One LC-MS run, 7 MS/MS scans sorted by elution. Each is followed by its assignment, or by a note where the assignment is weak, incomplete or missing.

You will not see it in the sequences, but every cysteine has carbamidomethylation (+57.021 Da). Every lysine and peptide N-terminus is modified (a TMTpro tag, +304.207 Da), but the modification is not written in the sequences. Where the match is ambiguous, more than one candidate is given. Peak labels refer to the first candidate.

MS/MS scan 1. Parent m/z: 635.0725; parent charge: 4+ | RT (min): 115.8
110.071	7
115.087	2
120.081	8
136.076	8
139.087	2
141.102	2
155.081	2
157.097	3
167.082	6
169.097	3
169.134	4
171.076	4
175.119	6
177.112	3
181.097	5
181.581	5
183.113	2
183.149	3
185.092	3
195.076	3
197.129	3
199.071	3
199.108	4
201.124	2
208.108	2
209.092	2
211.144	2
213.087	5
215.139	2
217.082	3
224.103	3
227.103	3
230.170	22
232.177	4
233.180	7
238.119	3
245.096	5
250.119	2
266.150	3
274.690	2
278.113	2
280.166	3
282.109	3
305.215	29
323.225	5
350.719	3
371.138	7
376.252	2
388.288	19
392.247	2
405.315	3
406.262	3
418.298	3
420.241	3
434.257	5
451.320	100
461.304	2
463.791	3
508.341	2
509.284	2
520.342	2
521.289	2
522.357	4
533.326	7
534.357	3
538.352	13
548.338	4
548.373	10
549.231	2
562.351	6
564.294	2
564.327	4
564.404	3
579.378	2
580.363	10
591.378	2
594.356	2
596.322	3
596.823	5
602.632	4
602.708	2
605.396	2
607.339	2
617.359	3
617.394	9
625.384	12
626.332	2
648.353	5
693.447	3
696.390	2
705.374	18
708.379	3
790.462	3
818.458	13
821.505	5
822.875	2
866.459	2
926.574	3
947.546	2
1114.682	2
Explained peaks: y1 +K (451.32) | y2 +S (538.35) | y3 +S (625.38) | y5 +PV (821.51) | b1 +E (434.26) | b2 +V (533.33) | b3 +D (648.35) | b4 +G (705.37) | b5 +L (818.46) | y2-H2O (520.34) | y7-H3PO4 (947.55) | y9-H3PO4 2+ (596.32) | a1 (406.26) | a5 (790.46) | tag ion (305.22)
Match: EVDGLLTSEPM[Oxidation]GS[Phospho]PVSSK
ID confidence: strong, 95%
Modified residues: oxidation on M11 and phosphorylation on S13
Protein match: Ataxin-2-like protein (ATXN2L, Q8WWM7)
Position in protein: 582-599
Organism: Homo sapiens

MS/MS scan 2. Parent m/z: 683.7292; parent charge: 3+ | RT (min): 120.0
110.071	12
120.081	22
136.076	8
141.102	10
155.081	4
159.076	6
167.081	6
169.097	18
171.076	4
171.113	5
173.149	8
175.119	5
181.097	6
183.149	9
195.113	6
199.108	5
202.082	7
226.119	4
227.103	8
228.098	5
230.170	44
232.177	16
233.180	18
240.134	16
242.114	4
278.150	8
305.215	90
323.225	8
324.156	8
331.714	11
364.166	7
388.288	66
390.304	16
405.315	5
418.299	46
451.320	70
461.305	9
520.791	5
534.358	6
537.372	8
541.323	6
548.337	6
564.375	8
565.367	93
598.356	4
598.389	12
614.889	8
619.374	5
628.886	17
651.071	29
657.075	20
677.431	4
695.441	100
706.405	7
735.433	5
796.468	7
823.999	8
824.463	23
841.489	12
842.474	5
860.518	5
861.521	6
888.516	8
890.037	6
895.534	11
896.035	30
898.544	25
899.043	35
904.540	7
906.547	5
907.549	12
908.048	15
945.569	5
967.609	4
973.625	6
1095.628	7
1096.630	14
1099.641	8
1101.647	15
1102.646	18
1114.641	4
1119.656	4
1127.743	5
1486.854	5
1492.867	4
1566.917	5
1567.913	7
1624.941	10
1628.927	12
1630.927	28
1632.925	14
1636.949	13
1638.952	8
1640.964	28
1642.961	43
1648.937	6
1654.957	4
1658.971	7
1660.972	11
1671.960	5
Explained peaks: y1 +K (451.32) | y2 +F (598.39) | y3 +P (695.44) | y4 +K (1127.74) | y4 2+ (564.38) | b1 +I (418.30) | y3-H2O (677.43) | b5-H3PO4 (824.46) | a1 (390.30) | precursor-H3PO4 3+ (651.07) | int. GEK (619.37) | Imm-H (110.07) | Imm-F (120.08) | tag ion (305.22)
Match: IHT[Phospho]GEKPFK
ID confidence: strong, 85%
Next best: LHT[Phospho]GEKPFK (very weak, 15%)
Modified residues: phosphorylation on T3

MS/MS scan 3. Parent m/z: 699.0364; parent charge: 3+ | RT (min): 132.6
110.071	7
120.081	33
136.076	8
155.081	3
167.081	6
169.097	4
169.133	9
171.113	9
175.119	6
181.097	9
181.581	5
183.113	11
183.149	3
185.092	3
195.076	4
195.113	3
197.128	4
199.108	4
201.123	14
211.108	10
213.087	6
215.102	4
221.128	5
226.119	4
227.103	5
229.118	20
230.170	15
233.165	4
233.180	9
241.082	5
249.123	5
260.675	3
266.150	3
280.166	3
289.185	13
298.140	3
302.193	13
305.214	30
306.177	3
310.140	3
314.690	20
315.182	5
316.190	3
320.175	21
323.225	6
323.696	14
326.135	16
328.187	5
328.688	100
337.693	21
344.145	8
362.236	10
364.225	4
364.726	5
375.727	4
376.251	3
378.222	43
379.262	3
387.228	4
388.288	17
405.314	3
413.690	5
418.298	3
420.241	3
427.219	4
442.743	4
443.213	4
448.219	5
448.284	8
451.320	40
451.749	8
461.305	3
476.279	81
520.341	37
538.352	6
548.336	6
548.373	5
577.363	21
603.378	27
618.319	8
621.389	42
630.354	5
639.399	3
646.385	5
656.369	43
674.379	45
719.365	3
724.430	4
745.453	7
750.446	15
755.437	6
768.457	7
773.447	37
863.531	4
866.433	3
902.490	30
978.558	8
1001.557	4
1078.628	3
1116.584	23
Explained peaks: y1 +K (451.32) | y2 +S[Phospho] (618.32) | y3 +T (719.37) | y4 +F (866.43) | b1 +G (362.24) | b2 +N (476.28) | b4 +PT (674.38) | b5 +V (773.45) | b6 +E (902.49) | b7 +V (1001.56) | b8 +D (1116.58) | y2-H3PO4 (520.34) | y2-H3PO4 2+ (260.68) | y3-H3PO4 (621.39) | y4-H3PO4 (768.46) | b4-H2O (656.37) | b5-H2O (755.44) | a2 (448.28) | a4 (646.39) | a5 (745.45) | int. EVD-H2O (326.14) | int. VEV (328.19) | int. EVD (344.15) | int. PTVE (427.22) | int. VEVD (443.21) | Imm-F (120.08) | tag ion (305.21)
Match: GNPTVEVDLFTS[Phospho]K
ID confidence: very strong, 98%
Modified residues: phosphorylation on S12
Protein match: Alpha-enolase (ENO1, P06733)
Position in protein: 16-28
Organism: Homo sapiens

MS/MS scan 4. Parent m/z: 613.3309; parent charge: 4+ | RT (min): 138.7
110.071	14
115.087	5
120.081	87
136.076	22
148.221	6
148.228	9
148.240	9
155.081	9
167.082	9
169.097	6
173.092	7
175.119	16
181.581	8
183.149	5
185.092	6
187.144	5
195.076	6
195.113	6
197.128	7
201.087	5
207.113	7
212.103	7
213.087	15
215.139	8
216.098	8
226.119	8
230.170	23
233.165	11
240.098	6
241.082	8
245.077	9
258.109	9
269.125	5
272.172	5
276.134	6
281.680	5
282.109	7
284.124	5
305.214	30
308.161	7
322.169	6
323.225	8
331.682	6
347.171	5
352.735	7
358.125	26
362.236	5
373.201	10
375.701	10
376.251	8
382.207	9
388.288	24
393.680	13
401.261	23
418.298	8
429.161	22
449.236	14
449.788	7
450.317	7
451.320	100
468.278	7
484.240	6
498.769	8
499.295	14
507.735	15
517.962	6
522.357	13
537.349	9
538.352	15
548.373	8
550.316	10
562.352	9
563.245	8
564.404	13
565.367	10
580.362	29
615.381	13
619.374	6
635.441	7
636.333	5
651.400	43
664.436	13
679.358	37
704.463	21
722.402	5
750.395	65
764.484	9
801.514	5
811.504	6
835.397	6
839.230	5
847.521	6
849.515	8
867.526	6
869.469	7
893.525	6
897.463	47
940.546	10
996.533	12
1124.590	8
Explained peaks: y1 +K (451.32) | y2 +E (580.36) | y3 +A (651.40) | y4 +I (764.48) | y5 +E (893.53) | b3 +STG (550.32) | b4 +E (679.36) | b5 +A (750.40) | b6 +F (897.46) | b7 +V (996.53) | b8 +Q (1124.59) | y2-H2O (562.35) | y2-H2O 2+ (281.68) | a5 (722.40) | a6 (869.47) | int. GEA-H2O (240.10) | int. GEA (258.11) | int. QFA (347.17) | Imm-F (120.08) | tag ion (305.21)
Match: STGEAFVQFASQEIAEK
ID confidence: very strong, 99%
Modified residues: only the fixed ones

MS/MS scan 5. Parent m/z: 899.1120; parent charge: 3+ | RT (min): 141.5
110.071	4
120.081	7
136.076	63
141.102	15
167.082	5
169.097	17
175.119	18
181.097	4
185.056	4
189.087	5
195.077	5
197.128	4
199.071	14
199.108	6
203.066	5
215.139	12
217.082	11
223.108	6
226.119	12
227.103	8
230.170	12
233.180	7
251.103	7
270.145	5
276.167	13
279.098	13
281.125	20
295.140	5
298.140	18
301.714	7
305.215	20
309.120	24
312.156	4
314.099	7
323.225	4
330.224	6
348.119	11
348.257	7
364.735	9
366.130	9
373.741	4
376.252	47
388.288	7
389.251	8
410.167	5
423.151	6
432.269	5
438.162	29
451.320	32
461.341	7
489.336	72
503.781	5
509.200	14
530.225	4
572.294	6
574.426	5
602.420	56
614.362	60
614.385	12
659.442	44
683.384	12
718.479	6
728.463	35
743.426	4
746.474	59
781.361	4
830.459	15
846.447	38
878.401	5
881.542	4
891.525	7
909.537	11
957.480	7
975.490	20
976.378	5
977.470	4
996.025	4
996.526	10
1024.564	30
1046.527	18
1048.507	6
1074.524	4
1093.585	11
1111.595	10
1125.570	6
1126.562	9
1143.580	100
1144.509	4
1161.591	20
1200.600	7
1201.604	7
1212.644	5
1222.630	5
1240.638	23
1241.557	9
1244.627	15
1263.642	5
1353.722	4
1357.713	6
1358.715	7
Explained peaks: y1 +R (175.12) | y2 +T (276.17) | y3 +L (389.25) | y5 +PQ (614.36) | y6 +S[Phospho] (781.36) | y9 +AEY (1144.51) | y10 +P (1241.56) | b1 +A (376.25) | b2 +I (489.34) | b3 +L (602.42) | b4 +G (659.44) | b5 +S (746.47) | b6 +Y (909.54) | b7 +D (1024.56) | b8 +S (1111.60) | b9 +E (1240.64) | b10 +L (1353.72) | y6-H3PO4 (683.38) | y7-H3PO4 (846.45) | y8-H3PO4 (975.49) | y9-H3PO4 (1046.53) | y10-H3PO4 (1143.58) | y10-H3PO4 2+ (572.29) | y11-H3PO4 (1244.63) | y12-H3PO4 (1357.71) | b5-H2O (728.46) | b6-H2O (891.53) | b8-H2O (1093.59) | b9-H2O (1222.63) | a1 (348.26) | a2 (461.34) | a3 (574.43) | a5 (718.48) | a6 (881.54) | a9 (1212.64) | int. PA-CO (141.10) | int. PA (169.10) | int. TP-H2O (181.10) | int. DS-H2O (185.06) | int. SE-CO (189.09) | int. LT-H2O (197.13) | int. SE-H2O (199.07) | int. TP (199.11) | int. DS (203.07) | int. LT (215.14) | int. SE (217.08) | int. SY-CO (223.11) | int. PQ (226.12) | int. SY (251.10) | int. TPA (270.15) | int. YD (279.10) | int. PAE (298.14) | int. SYD-H2O (348.12) | int. SYD (366.13) | int. GSYD (423.15) | Imm-Y (136.08) | tag ion (305.22) | y12-H3PO4 isotope (1358.72)
Match: AILGSYDSELTPAEYS[Phospho]PQLTR
ID confidence: very strong, 99%
Modified residues: phosphorylation on S16
Protein match: Mitotic spindle assembly checkpoint protein MAD1 (MAD1L1, Q9Y6D9)
Position in protein: 413-433
Organism: Homo sapiens

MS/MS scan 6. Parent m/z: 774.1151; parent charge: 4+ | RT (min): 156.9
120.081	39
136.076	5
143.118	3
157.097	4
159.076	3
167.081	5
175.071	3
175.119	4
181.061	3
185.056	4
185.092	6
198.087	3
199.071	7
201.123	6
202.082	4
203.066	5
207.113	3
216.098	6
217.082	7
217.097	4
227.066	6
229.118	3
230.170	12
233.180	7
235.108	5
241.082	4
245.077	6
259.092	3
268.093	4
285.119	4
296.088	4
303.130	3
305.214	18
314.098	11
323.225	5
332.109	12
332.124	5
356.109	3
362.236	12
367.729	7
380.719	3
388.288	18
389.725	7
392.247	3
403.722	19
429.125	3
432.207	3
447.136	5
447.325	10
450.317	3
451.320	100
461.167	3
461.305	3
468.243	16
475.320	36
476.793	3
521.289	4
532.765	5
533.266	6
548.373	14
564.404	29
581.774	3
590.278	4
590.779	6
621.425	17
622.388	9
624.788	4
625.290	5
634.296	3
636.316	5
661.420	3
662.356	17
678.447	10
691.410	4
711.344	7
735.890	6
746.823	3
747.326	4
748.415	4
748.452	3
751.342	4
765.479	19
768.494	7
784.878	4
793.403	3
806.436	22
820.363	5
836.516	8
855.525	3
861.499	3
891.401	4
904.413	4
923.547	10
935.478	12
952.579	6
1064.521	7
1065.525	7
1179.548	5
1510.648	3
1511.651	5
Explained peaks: y1 +K (451.32) | y2 +L (564.40) | y3 +N (678.45) | y4 +S (765.48) | y5 +A (836.52) | y6 +S (923.55) | b1 +G (362.24) | b2 +L (475.32) | b3 +F (622.39) | b5 +S[Phospho]D (904.41) | y3-NH3 (661.42) | y4-NH3 (748.45) | b4-H3PO4 (691.41) | b5-H3PO4 (806.44) | b6-H3PO4 (935.48) | b7-H3PO4 (1064.52) | b8-H3PO4 (1179.55) | b11-H3PO4 (1510.65) | a2 (447.33) | int. SA (159.08) | int. SS (175.07) | int. DS-H2O (185.06) | int. SQ-H2O (198.09) | int. SE-H2O (199.07) | int. DL-CO (201.12) | int. SN (202.08) | int. DS (203.07) | int. FS-CO (207.11) | int. SQ (216.10) | int. SE (217.08) | int. FS-H2O (217.10) | int. DE-H2O (227.07) | int. DL (229.12) | int. FS (235.11) | int. EE-H2O (241.08) | int. DE (245.08) | int. EE (259.09) | int. SSQ-H2O (285.12) | int. SSQ (303.13) | int. EDS-H2O (314.10) | int. EDS (332.11) | int. DSED (447.14) | Imm-F (120.08) | tag ion (305.21) | b7-H3PO4 isotope (1065.53) | b11-H3PO4 isotope (1511.65)
Match: GLFS[Phospho]DEEDSEDLFSSQSASNLK
ID confidence: very strong, 99%
Modified residues: phosphorylation on S4
Protein match: WASH complex subunit 2C (WASHC2C, Q9Y4E1)
Position in protein: 536-557
Organism: Homo sapiens

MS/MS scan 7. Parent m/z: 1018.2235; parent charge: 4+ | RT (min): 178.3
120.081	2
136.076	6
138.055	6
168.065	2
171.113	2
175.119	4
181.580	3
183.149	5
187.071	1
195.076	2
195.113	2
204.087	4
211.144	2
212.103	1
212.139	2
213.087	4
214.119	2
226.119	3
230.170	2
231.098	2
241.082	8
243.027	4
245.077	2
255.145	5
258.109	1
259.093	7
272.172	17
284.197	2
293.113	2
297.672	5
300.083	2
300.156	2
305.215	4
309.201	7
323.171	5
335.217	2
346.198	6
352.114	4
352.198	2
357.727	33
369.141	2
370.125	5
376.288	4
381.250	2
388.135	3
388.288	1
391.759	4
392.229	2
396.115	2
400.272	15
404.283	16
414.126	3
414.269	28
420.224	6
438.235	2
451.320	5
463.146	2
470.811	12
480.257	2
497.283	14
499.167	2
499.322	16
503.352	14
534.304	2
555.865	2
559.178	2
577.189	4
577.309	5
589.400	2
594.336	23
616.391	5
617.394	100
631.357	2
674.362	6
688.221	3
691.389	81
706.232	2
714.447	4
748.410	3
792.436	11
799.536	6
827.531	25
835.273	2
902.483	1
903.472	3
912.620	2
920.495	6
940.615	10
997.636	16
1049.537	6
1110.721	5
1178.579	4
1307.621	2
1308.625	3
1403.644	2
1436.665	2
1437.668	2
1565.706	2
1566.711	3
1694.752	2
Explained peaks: y1 +R (175.12) | y2 +P (272.17) | y4 +PQ (497.28) | y5 +P (594.34) | y5 2+ (297.67) | y6 +P (691.39) | y6 2+ (346.20) | y7 +T (792.44) | y8 +Q (920.50) | y9 +E (1049.54) | y10 +E (1178.58) | y11 +E (1307.62) | y12 +E (1436.67) | y13 +E (1565.71) | y14 +E (1694.75) | b1 +V (404.28) | b2 +V (503.35) | b3 +N (617.39) | b4 +P (714.45) | b5 +L (827.53) | b6 +I (940.62) | b7 +G (997.64) | b8 +L (1110.72) | y2-NH3 (255.15) | y4-NH3 (480.26) | y5-NH3 (577.31) | y6-NH3 (674.36) | y8-H2O (902.48) | y8-NH3 (903.47) | a1 (376.29) | a3 (589.40) | a5 (799.54) | a6 (912.62) | int. IG (171.11) | int. PL-CO (183.15) | int. GE (187.07) | int. PP (195.11) | int. PL (211.14) | int. NP (212.10) | int. VN (214.12) | int. PQ (226.12) | int. EE-CO (231.10) | int. EE-H2O (241.08) | int. EQ (258.11) | int. EE (259.09) | int. LIG (284.20) | int. YE (293.11) | int. LGE (300.16) | int. PPQ (323.17) | int. EEE-H2O (370.13) | int. PLIG (381.25) | int. EEE (388.14) | int. PPPQ (420.22) | Imm-Y (136.08) | tag ion (305.22) | y11 isotope (1308.63) | y12 isotope (1437.67) | y13 isotope (1566.71)
Match: VVNPLIGLLGEY[Phospho]GGDSDYEEEEEEEQTPPPQPR
ID confidence: very weak, 35%
Next best: VVNPLIGLLGEYGGDS[Phospho]DYEEEEEEEQTPPPQPR (very weak, 30%); VVNPLIGLLGEYGGDSDY[Phospho]EEEEEEEQTPPPQPR (very weak, 30%)
Protein match: RNA-binding protein 6 (RBM6, P78332)
Position in protein: 897-929
Organism: Homo sapiens

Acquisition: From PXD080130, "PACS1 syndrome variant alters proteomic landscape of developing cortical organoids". The sample was sourced from Homo sapiens. The sample: material: cortical organoids. Proteins were subjected to digestion with trypsin. The peptide ions were fragmented by HCD; the mass spectrometer was Orbitrap Fusion Lumos.